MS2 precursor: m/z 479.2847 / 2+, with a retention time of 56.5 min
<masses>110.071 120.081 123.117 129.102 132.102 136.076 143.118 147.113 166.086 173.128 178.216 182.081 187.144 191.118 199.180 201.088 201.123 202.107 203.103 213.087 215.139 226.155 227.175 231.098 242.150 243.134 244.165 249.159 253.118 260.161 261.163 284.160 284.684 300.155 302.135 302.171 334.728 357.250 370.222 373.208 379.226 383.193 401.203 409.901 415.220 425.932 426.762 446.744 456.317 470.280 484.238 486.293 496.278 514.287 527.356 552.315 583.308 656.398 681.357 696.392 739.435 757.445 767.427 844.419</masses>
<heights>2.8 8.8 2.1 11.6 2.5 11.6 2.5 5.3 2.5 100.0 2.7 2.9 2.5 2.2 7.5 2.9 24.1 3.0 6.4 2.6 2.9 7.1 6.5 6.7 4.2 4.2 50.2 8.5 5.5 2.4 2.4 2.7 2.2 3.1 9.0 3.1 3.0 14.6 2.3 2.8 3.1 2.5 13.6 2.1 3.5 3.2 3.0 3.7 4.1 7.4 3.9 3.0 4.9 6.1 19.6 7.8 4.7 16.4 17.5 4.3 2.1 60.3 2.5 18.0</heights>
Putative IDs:
#1 SLTEAVLPK 0.99
Mods: none | Error: +0.6 ppm | Matched intensity: 71% | Cleavages seen: 7 of 8 | Measured neutral mass: 956.555 Da | Order not shown by the fragments: S1-L2
Fragment assignments:
147.113 y1
244.165 y2
357.250 y3
456.317 y4
527.356 y5
656.398 y6
757.445 y7
379.226 y7 2+
201.123 b2
302.171 b3
129.102 y1-H2O
226.155 y2-H2O
739.435 y7-H2O
370.222 y7-H2O 2+
426.762 y8-H2O 2+
284.160 b3-H2O
484.238 b5-H2O
583.308 b6-H2O
696.392 b7-H2O
173.128 a2
470.280 prec-H2O 2+
187.144 int(LT-CO)
201.088 int(EA)
203.103 int(TE-CO)
213.087 int(TE-H2O)
215.139 int(LT)
231.098 int(TE)
300.155 int(EAV)
302.135 int(TEA)
401.203 int(TEAV)
415.220 int(LTEA)

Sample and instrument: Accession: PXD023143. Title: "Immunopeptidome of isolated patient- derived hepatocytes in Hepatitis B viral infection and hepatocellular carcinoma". In terms of species, the sample is from Homo sapiens. Recorded for this sample: extract: HLA-I bound peptides (immunoprecipitation). The peptides went into the measurement without being digested by a protease. Spectra from Orbitrap Fusion Lumos, fragmentation method HCD.